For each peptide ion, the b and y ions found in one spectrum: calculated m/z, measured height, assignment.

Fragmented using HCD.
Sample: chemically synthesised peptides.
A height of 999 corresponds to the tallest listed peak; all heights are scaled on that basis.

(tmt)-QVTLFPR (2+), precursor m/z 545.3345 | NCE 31
175.119	400	y1
272.172	230	y2
358.229	440	b1
419.240	100	y3
457.297	230	b2
532.324	80	y4
558.345	330	b3
633.372	240	y5
671.429	809	b4
732.440	400	y6
818.497	999	b5
915.550	90	b6

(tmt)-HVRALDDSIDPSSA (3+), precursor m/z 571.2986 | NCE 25
177.087	170	y2
361.172	140	y4
461.277	20	b6++
476.199	20	y5
518.790	30	b7++
562.307	50	b8++
618.849	150	b9++
676.362	999	b10++
724.888	50	b11++
768.404	330	b12++
811.920	30	b13++

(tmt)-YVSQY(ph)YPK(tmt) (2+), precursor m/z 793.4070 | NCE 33
376.276	180	y1
393.234	719	b1
473.328	999	y2
492.302	649	b2
579.334	190	b3
636.392	210	y3
707.393	180	b4
879.422	110	y4
950.422	170	b5
1007.480	20	y5
1094.512	310	y6
1113.486	190	b6
1193.581	130	y7
1210.538	20	b7

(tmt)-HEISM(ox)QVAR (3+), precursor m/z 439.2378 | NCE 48
175.119	440	y1
184.118	170	b1++
246.156	210	y2
248.639	100	b2++
305.182	10	b3++
345.224	130	y3
348.698	10	b4++
367.229	999	b1
473.283	130	y4
496.272	569	b2
609.356	40	b3
696.388	20	b4

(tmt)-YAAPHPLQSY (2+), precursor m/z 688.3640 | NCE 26
182.081	20	y1
385.213	290	b5++
393.234	30	b1
397.172	80	y3
433.740	80	b6++
464.271	50	b2
490.282	280	b7++
510.256	10	y4
535.308	260	b3
554.311	509	b8++
597.827	200	b9++
607.309	539	y5
632.361	70	b4
769.419	999	b5
841.420	40	y7
979.556	80	b7
983.495	20	y9

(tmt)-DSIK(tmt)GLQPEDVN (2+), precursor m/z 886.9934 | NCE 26
133.061	10	y1
345.197	120	b1
432.229	10	b2
536.842	30	b6++
545.313	40	b3
573.251	300	y5
600.871	360	b7++
649.398	20	b8++
701.310	30	y6
713.919	160	b9++
771.432	999	b10++
820.967	899	b11++
871.416	20	y8
902.571	50	b4
1072.677	40	b6
1200.735	170	b7
1228.673	10	y9
1428.790	30	y11

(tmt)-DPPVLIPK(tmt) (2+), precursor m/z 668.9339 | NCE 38
345.197	719	b1
376.276	70	y1
442.250	60	b2
448.313	10	y6++
473.328	999	y2
496.839	270	y7++
539.303	10	b3
586.413	110	y3
638.371	120	b4
699.497	80	y4
751.455	200	b5
798.565	20	y5
864.539	120	b6
895.618	50	y6
992.671	170	y7

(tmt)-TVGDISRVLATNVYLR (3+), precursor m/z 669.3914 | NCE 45
175.119	749	y1
288.203	80	y2
331.218	250	b1
430.286	130	b2
451.266	80	y3
479.780	80	b7++
487.308	120	b3
529.314	40	b8++
550.335	60	y4
585.856	80	b9++
602.335	999	b4
621.374	80	b10++
646.378	20	y11++
664.378	90	y5
671.898	90	b11++
702.920	110	y12++
715.419	280	b5
728.920	300	b12++
765.425	160	y6
778.454	30	b13++
788.944	10	y14++
802.451	100	b6
836.462	240	y7
838.478	70	y15++
916.528	40	b15++
949.547	230	y8
1048.615	160	y9
1057.620	10	b8
1204.716	10	y10
1456.832	20	b12